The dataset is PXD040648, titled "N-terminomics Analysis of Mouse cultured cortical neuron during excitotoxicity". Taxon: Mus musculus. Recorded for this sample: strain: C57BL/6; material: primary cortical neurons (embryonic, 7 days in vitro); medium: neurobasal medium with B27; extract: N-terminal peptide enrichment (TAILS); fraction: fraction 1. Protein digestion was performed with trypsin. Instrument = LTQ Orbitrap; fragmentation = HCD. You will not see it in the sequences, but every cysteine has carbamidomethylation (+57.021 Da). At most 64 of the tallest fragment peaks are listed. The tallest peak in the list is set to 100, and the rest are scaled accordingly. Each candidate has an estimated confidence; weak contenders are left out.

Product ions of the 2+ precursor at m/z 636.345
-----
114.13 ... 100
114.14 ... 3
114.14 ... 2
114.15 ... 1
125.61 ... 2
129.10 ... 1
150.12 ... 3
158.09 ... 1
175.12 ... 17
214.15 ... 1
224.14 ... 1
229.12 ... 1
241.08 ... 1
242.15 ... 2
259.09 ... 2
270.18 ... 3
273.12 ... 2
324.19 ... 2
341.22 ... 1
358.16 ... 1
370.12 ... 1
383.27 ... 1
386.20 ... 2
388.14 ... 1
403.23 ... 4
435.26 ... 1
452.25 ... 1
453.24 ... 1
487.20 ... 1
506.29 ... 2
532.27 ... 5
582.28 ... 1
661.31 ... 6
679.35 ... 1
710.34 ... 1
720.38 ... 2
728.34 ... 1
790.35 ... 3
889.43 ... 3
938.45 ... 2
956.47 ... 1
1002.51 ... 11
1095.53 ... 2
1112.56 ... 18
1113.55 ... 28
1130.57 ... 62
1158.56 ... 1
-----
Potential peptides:
#1 (me2)-IQLVEEELDR	90%
Elemental formula: C55H94N14O20; Matched intensity: 88%; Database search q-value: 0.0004; Observed mass: 1270.675 Da
Assignments: {"114.13": "a1", "158.09": "y1-NH3", "175.12": "y1", "214.15": "QL-CO internal", "229.12": "VE internal", "241.08": "EE-H2O internal", "242.15": "QL internal", "259.09": "EE internal", "270.18": "b2", "273.12": "y2-NH3", "341.22": "QLV internal", "358.16": "VEE internal", "370.12": "EEE-H2O internal", "383.27": "b3", "386.20": "y3-NH3", "388.14": "EEE internal", "403.23": "y3", "487.20": "VEEE internal", "532.27": "y4", "661.31": "y5", "889.43": "y7", "1002.51": "y8", "1112.56": "y9-H2O", "1113.55": "y9-NH3", "1130.57": "y9"}